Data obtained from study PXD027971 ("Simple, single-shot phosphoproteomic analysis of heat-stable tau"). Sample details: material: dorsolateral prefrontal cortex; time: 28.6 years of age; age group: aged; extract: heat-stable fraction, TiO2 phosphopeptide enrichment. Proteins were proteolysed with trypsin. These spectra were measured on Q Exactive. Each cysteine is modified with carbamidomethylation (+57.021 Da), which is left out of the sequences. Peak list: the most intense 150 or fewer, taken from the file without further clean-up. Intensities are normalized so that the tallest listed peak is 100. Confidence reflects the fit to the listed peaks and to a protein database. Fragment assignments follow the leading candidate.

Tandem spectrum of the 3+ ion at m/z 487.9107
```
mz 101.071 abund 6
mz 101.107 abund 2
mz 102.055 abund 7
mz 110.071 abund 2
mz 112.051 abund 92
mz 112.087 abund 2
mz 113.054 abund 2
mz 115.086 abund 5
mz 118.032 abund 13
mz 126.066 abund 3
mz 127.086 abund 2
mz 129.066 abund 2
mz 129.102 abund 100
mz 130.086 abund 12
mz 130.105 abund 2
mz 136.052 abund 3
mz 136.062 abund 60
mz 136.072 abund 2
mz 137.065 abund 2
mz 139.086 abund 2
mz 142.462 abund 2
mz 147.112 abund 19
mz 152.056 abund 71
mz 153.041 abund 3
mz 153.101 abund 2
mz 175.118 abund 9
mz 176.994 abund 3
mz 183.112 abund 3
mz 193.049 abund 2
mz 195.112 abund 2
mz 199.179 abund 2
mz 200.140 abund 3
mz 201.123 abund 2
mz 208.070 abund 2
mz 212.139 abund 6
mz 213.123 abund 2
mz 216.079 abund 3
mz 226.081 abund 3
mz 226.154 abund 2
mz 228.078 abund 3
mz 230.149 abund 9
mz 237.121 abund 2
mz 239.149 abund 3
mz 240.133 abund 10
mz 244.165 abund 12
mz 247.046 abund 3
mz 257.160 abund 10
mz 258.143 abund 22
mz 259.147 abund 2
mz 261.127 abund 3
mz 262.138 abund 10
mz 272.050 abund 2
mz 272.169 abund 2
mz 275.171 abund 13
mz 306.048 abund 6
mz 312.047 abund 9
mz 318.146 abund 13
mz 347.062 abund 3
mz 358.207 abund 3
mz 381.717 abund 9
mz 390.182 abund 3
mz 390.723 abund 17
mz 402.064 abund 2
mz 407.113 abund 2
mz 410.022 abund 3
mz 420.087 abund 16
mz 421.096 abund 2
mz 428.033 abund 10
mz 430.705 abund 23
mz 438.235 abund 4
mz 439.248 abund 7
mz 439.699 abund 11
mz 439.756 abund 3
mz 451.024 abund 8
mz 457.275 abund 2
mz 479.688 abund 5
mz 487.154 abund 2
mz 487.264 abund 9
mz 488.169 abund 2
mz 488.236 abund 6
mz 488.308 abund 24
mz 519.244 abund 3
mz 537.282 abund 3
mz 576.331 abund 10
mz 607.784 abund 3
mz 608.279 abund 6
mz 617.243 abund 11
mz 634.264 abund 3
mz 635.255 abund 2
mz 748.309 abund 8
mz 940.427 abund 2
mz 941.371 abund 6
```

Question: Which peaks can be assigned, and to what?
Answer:
mz,ion
147.112,y1 +K
275.171,y2 +Q
519.244,y4 +ED
634.264,y5 +D
748.309,y6 +N
230.149,b2 +TK
358.207,b3 +Q
457.275,b4 +V
129.102,y1-H2O
130.086,y1-NH3
257.160,y2-H2O
258.143,y2-NH3
617.243,y5-NH3
607.784,y10-H2O++
608.279,y10-NH3++
212.139,b2-H2O
213.123,b2-NH3
101.071,immonium Q
101.107,immonium K
102.055,immonium E
130.105,y1-H2O iso1
259.147,y2-NH3 iso1

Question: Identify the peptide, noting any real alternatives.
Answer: TKQVEKNDEDQK (confidence 99%)

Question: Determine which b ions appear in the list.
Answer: b2, b3 and b4.

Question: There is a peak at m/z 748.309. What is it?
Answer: m/z 748.309: y6, the last 6 residues (NDEDQK), charge 1+.

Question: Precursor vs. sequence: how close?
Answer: The theoretical m/z is 487.9108, which gives an error of -0.3 ppm.